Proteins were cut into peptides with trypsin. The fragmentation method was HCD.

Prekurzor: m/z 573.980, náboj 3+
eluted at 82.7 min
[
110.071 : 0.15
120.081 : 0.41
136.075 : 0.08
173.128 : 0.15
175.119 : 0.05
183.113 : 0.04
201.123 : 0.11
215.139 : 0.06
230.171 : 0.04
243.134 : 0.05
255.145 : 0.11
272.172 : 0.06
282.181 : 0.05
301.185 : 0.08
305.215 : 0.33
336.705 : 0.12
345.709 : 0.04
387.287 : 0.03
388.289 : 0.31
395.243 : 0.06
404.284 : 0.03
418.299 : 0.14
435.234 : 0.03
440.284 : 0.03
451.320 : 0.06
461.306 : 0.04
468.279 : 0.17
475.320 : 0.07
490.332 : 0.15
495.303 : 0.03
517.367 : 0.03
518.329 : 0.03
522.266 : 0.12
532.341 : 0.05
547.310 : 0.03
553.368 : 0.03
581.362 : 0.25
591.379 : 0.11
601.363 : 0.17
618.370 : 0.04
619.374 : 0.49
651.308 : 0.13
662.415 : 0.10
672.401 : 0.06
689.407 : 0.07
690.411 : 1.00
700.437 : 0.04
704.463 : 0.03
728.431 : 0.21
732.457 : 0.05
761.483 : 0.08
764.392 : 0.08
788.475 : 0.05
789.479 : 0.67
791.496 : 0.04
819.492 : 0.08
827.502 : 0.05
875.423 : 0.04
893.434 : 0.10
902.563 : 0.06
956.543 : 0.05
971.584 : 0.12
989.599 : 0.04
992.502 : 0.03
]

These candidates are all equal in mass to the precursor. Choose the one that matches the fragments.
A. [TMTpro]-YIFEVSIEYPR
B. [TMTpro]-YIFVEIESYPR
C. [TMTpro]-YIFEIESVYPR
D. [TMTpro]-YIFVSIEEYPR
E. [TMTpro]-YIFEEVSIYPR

Option B, [TMTpro]-YIFVEIESYPR. Matches (b and y ions) = 9 for A, 13 for B, 7 for C, 9 for D and 7 for E.

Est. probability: 99%
Peak identities:
imm(F): 120.08
imm(Y): 136.08
y1: 175.12
y2-NH3: 255.15
y2: 272.17
whole tag: 305.22
y3: 435.23
a1: 440.28
b1: 468.28
y4: 522.27
a2: 553.37
b2: 581.36
y5: 651.31
a3: 700.44
b3: 728.43
y6: 764.39
b4: 827.50
y7-H2O: 875.42
y7: 893.43
b5: 956.54
y8: 992.50